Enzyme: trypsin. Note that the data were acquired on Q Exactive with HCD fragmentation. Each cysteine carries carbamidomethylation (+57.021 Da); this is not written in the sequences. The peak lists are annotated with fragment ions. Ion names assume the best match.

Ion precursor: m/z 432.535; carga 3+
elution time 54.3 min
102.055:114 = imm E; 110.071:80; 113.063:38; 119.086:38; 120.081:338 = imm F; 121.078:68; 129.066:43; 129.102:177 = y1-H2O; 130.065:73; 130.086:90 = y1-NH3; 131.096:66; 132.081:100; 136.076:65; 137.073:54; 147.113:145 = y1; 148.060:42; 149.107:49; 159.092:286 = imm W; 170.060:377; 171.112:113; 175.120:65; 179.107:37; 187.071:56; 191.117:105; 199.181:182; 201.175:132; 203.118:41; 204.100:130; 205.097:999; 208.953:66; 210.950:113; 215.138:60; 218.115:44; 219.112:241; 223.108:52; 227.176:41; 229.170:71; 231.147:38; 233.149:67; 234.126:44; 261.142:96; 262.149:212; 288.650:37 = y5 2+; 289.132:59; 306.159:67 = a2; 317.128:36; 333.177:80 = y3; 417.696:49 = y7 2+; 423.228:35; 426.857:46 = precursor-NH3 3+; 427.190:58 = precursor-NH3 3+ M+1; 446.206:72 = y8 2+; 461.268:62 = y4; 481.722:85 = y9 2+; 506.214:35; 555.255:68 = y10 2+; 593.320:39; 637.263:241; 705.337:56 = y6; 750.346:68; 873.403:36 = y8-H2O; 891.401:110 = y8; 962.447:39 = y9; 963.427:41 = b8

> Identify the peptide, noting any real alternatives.
1. WFAGEEDKGEK - 99%

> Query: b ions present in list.
b8.

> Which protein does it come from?
Phosphoglycerate kinase (LOC112287899, A9TR23), residues 170 to 180; the same sequence is also encoded elsewhere (other genes: 1).

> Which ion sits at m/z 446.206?
The ion y8 2+ accounts for m/z 446.206: the last 8 residues (GEEDKGEK), charge 2+.

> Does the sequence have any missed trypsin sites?
Count: 1. Location: after K8.